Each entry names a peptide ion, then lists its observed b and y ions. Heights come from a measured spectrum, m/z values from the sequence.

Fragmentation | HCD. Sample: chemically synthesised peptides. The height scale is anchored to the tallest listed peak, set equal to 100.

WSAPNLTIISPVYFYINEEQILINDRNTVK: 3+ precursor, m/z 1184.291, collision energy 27
147.113 5 y(1)
246.181 2 y(2)
274.119 10 b(2)
345.156 9 b(3)
347.229 2 y(3)
442.208 2 b(4)
461.272 3 y(4)
480.267 3 y(8)²⁺
536.809 2 y(9)²⁺
556.251 6 b(5)
593.351 4 y(10)²⁺
617.373 17 y(5)
657.380 2 y(11)²⁺
669.336 19 b(6)
721.902 3 y(12)²⁺
732.400 4 y(6)
770.383 9 b(7)
786.423 1 y(13)²⁺
843.444 4 y(14)²⁺
846.443 17 y(7)
883.467 14 b(8)
899.987 4 y(15)²⁺
959.527 7 y(8)
981.518 5 y(16)²⁺
996.551 10 b(9)
1055.052 5 y(17)²⁺
1072.611 12 y(9)
1083.583 3 b(10)
1136.584 8 y(18)²⁺
1234.645 49 y(20)²⁺
1278.161 64 y(21)²⁺
1279.704 41 b(12)
1313.754 5 y(11)
1334.703 57 y(22)²⁺
1391.245 26 y(23)²⁺
1441.769 32 y(24)²⁺
1442.768 100 b(13)
1442.796 100 y(12)
1498.311 8 y(25)²⁺
1603.858 7 y(27)²⁺
1685.882 4 y(14)

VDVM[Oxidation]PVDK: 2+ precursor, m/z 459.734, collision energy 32
147.113 42 y(1)
215.103 45 b(2)
262.140 25 y(2)
314.171 11 b(3)
352.686 8 y(6)²⁺
458.261 100 y(4)
461.206 6 b(4)
558.259 5 b(5)
605.296 32 y(5)
704.365 47 y(6)
819.392 65 y(7)

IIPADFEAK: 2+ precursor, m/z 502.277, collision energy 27
147.113 1 y(1)
218.150 5 y(2)
227.175 17 b(2)
347.193 1 y(3)
389.193 100 y(7)²⁺
445.735 1 y(8)²⁺
494.261 3 y(4)
609.288 5 y(5)
680.325 7 y(6)
777.378 75 y(7)
890.462 1 y(8)

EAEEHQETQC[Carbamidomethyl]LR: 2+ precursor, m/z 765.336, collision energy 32
175.119 17 y(1)
201.087 11 b(2)
288.203 7 y(2)
330.130 11 b(3)
448.234 14 y(3)
459.172 3 b(4)
467.724 2 y(7)²⁺
536.254 82 y(8)²⁺
576.292 15 y(4)
596.231 23 b(5)
600.775 17 y(9)²⁺
621.738 1 b(10)²⁺
665.296 16 y(10)²⁺
677.340 41 y(5)
700.815 18 y(11)²⁺
724.290 15 b(6)
806.383 75 y(6)
853.332 11 b(7)
934.441 100 y(7)
954.380 2 b(8)
1071.500 47 y(8)
1082.438 3 b(9)
1200.543 14 y(9)
1242.469 3 b(10)
1329.585 5 y(10)
1355.553 3 b(11)

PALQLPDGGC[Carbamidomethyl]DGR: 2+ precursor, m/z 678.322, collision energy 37
169.097 57 b(2)
175.119 5 y(1)
232.140 37 y(2)
282.181 31 b(3)
347.167 2 y(3)
410.240 35 b(4)
417.164 5 y(8)²⁺
473.706 1 y(9)²⁺
507.198 1 y(4)
523.324 5 b(5)
564.219 2 y(5)
621.241 65 y(6)
736.268 7 y(7)
833.321 100 y(8)
946.405 23 y(9)
1074.463 10 y(10)
1187.547 7 y(11)
1258.584 4 y(12)

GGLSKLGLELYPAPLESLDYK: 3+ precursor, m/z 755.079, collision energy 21
147.113 2 y(1)
228.134 2 b(3)
310.176 5 y(2)
315.166 2 b(4)
428.250 6 b(9)²⁺
443.261 3 b(5)
482.753 29 y(8)²⁺
484.792 24 b(10)²⁺
556.345 2 b(6)
566.324 20 b(11)²⁺
566.798 100 y(10)²⁺
614.850 8 b(12)²⁺
625.319 2 y(5)
648.330 15 y(11)²⁺
650.369 9 b(13)²⁺
726.451 13 b(8)
754.362 3 y(6)
854.446 4 y(15)²⁺
855.493 21 b(9)
964.499 36 y(8)
968.578 45 b(10)
975.035 8 y(17)²⁺
1018.551 6 y(18)²⁺
1035.536 8 y(9)
1131.641 40 b(11)
1132.589 92 y(10)
1295.652 3 y(11)
1299.731 4 b(13)

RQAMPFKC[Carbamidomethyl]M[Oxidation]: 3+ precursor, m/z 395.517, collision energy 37
166.053 28 y(1)
285.167 45 b(2)
326.084 35 y(2)
349.654 3 y(5)²⁺
356.204 100 b(3)
454.179 19 y(3)
487.245 13 b(4)
601.247 12 y(4)
698.300 12 y(5)

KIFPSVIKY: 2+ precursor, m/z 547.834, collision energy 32
182.081 22 y(1)
242.186 52 b(2)
310.176 100 y(2)
353.710 13 y(6)²⁺
389.255 36 b(3)
393.250 1 b(7)²⁺
423.260 26 y(3)
427.245 11 y(7)²⁺
486.307 2 b(4)
522.329 6 y(4)
573.340 8 b(5)
609.361 10 y(5)
672.408 68 b(6)
706.413 70 y(6)
785.492 57 b(7)
853.482 86 y(7)
913.587 6 b(8)
966.566 21 y(8)

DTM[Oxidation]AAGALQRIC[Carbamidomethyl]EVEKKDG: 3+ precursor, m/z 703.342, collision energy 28
217.082 16 b(2)
319.161 27 y(3)
364.117 38 b(3)
435.154 32 b(4)
447.256 17 y(4)
506.192 14 b(5)
576.299 11 y(5)
617.316 11 y(10)²⁺
675.367 10 y(6)
681.346 13 y(11)²⁺
737.888 20 y(12)²⁺
773.406 16 y(13)²⁺
801.917 100 y(14)²⁺
837.436 76 y(15)²⁺
872.954 76 y(16)²⁺
946.472 18 y(17)²⁺

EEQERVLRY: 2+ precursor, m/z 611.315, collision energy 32
182.081 14 y(1)
259.092 10 b(2)
338.182 19 y(2)
353.722 33 y(5)²⁺
387.151 4 b(3)
418.243 4 y(6)²⁺
451.266 23 y(3)
482.272 56 y(7)²⁺
516.194 2 b(4)
520.778 100 b(8)²⁺
546.793 57 y(8)²⁺
550.335 26 y(4)
672.295 11 b(5)
706.436 1 y(5)
771.363 8 b(6)
884.447 17 b(7)

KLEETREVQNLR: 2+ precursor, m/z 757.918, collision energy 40
175.119 38 y(1)
242.186 5 b(2)
288.203 8 y(2)
371.229 3 b(3)
402.246 4 y(3)
457.762 2 y(7)²⁺
500.271 2 b(4)
508.286 25 y(8)²⁺
530.305 7 y(4)
557.299 4 b(9)²⁺
572.807 13 y(9)²⁺
614.320 4 b(10)²⁺
629.373 11 y(5)
637.328 4 y(10)²⁺
670.862 1 b(11)²⁺
693.870 4 y(11)²⁺
758.416 100 y(6)
886.463 3 b(7)
985.531 3 b(8)
1113.590 4 b(9)
1227.633 5 b(10)
1340.717 2 b(11)

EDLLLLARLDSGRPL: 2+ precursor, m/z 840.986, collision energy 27
229.155 13 y(2)
245.077 2 b(2)
358.161 9 b(3)
442.277 1 y(4)
471.245 5 b(4)
529.309 58 y(5)
549.325 2 y(10)²⁺
584.329 4 b(5)
644.336 4 y(6)
662.409 4 y(12)²⁺
718.951 100 y(13)²⁺
726.912 60 b(13)²⁺
757.420 4 y(7)
768.450 2 b(7)
775.438 4 b(14)²⁺
776.464 10 y(14)²⁺
924.551 3 b(8)
1037.635 2 b(9)
1152.662 40 b(10)

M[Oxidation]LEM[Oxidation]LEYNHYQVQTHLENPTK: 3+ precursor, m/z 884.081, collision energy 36
147.113 48 y(1)
248.160 29 y(2)
261.127 87 b(2)
345.213 100 y(3)
390.169 77 b(3)
459.256 35 y(4)
537.205 15 b(4)
588.299 35 y(5)
701.383 35 y(6)
797.902 11 y(13)²⁺
838.442 27 y(7)
936.455 13 y(15)²⁺
939.489 28 y(8)
1067.548 28 y(9)
1166.616 25 y(10)
1294.675 27 y(11)
1457.738 33 y(12)